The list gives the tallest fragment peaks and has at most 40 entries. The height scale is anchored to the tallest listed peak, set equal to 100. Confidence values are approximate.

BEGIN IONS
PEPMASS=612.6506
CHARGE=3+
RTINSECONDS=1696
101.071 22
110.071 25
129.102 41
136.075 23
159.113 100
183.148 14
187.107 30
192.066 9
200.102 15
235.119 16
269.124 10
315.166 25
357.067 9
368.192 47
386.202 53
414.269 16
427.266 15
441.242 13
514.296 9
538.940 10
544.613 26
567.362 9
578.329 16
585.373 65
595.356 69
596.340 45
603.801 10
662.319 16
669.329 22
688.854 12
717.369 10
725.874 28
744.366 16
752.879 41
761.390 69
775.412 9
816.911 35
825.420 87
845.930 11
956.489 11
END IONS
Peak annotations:
y6	662.319
y7 +L	775.412
y12++	669.329
y13++ +L	725.874
y14++ +A	761.390
y15++ +Q	825.420
b2 +SV	187.107
b3 +Q	315.166
b4 +A	386.202
b16++	845.930
y14-NH3++	752.879
y15-NH3++	816.911
b4-H2O	368.192
a2	159.113
int QA	200.102
imm(Q)	101.071
imm(Y)	136.075
Likeliest peptide: SVQALARDGYLGRTSDQ-[-0.9840]
Est. probability: 90%
Modifications: amidation on the C-terminus; Share of listed intensity explained: 57%; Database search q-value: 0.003; Precursor neutral mass: 1834.930 Da; Order taken from the database: S1-V2, A6-Y10, G12-D16

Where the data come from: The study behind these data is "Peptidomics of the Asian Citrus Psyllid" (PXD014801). The sample under study is from Diaphorina citri. The spectra come from peptides that were not subjected to protease digestion. Measurements were performed with Orbitrap Fusion Lumos as the instrument.